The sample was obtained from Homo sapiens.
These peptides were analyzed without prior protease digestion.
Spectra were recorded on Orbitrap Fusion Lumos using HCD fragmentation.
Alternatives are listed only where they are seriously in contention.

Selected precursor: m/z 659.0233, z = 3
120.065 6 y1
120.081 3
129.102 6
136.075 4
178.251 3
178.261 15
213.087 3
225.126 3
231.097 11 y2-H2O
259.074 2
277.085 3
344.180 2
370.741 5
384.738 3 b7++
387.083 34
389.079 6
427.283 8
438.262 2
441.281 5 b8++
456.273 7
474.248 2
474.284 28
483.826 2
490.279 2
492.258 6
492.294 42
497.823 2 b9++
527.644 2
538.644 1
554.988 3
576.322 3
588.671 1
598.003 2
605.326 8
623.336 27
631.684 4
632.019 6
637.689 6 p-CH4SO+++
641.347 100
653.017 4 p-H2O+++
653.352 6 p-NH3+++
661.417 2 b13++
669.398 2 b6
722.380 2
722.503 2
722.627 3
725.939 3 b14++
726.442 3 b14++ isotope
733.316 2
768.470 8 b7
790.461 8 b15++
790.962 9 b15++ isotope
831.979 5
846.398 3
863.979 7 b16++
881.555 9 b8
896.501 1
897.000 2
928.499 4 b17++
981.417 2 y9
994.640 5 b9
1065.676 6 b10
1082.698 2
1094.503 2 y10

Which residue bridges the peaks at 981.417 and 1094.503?
With a residue mass of 113.084, leucine or isoleucine (L/I) matches the gap of 113.086.

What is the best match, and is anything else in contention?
{"[Acetyl]-ASKRALVILAKGAEEM[Oxidation]ET": "99%"}

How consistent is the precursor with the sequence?
Error in ppm: +1.3 (calculated m/z 659.0225).

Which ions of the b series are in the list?
b6, b7, b8, b9, b10, b13, b14, b15, b16 and b17.